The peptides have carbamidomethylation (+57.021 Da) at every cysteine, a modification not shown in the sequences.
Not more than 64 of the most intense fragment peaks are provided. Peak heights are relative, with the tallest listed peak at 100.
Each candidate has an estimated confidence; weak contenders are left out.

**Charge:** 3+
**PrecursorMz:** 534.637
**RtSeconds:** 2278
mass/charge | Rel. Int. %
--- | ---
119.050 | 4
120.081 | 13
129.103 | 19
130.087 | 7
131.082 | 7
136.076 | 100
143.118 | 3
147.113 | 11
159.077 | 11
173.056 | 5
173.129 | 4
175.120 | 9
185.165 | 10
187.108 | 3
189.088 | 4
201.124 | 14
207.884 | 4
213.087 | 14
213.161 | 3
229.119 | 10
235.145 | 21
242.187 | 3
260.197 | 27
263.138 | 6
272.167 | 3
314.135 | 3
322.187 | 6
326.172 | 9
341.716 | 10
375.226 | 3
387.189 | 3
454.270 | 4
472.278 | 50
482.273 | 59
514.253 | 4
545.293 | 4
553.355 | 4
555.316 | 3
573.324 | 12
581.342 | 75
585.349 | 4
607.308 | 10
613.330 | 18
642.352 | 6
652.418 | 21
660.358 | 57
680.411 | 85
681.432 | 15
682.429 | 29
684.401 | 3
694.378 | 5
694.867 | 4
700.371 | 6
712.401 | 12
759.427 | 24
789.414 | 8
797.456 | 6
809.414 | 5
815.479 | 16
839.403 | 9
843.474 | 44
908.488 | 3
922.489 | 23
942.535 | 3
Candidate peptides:
1) RPIDVVYVSTPDLK: high, 99%
Calculated monoisotopic mass: 1600.8825 Da | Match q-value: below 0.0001
Peak annotations: y1+ at 147.11 | y2+ at 260.20 | y3+ at 375.23 | y4+ at 472.28 | y5+ at 573.32 | y6+ at 660.36 | y7+ at 759.43 | y8+ at 922.49 | b4+ at 482.27 | b5+ at 581.34 | b6+ at 680.41 | b7+ at 843.47 | b8+ at 942.54 | y1-H2O+ at 129.10 | y1-NH3+ at 130.09 | y2-H2O+ at 242.19 | y4-H2O+ at 454.27 | y5-H2O+ at 555.32 | y6-H2O+ at 642.35 | b3-H2O++ at 175.12 | a6+ at 652.42 | a7+ at 815.48 | internal VS at 187.11 | internal ST at 189.09 | internal ID-CO at 201.12 | internal PD at 213.09 | internal ID at 229.12 | internal VY-CO at 235.15 | internal VY at 263.14 | internal TPD at 314.14 | internal PID at 326.17 | imm Y at 136.08

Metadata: This sample is of Burkholderia sp. H5.7(2011) origin. Experimental condition: strain: SRS-46; genome: SAMN08567954; material: cells; treatment: uranyl nitrate; dose: 1000 µM uranium; time: 1 day; medium: 4 M medium with 0.04% yeast extract. Proteolysis was carried out with trypsin. Measured on Q Exactive.